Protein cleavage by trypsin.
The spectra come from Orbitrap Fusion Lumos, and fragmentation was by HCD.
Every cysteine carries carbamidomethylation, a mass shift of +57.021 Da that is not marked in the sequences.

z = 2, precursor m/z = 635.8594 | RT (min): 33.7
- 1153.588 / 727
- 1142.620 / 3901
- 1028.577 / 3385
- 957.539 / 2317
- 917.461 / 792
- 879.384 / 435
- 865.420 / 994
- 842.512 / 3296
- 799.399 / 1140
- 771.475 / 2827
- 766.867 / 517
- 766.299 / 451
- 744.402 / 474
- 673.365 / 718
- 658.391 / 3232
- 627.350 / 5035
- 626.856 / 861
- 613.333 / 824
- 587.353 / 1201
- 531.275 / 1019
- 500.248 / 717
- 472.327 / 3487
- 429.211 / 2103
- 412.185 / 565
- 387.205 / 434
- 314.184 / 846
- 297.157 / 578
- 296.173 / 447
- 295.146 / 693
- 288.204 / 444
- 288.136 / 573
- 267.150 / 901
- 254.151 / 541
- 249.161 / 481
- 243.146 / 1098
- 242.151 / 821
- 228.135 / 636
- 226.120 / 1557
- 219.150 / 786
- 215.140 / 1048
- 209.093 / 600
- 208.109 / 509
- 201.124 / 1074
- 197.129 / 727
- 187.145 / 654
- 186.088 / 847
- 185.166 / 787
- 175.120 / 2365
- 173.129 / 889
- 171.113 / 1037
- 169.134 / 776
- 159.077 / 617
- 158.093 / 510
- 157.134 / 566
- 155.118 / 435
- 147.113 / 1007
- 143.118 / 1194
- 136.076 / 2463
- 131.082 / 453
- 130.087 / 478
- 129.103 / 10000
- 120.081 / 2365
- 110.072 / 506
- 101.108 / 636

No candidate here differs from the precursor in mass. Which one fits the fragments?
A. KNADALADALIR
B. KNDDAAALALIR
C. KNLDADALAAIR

Best fit: A
Matched b and y ions stand at 16 for A, 7 for B and 5 for C.

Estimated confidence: firm
Annotated peaks: a1 = 101.108; y1-NH3 = 158.093; y1 = 175.120; internal-NA = 186.088; b2-NH3 = 226.120; b2 = 243.146; y2 = 288.204; b3-H2O = 296.173; b3-NH3 = 297.157; b3 = 314.184; b4-NH3 = 412.185; b4 = 429.211; y4 = 472.327; b5 = 500.248; y5 = 587.353; b6 = 613.333; precursor-H2O++ = 626.856; precursor-NH3++ = 627.350; y6 = 658.391; y7 = 771.475; b8 = 799.399; y8 = 842.512; y9 = 957.539; y10 = 1028.577; y11 = 1142.620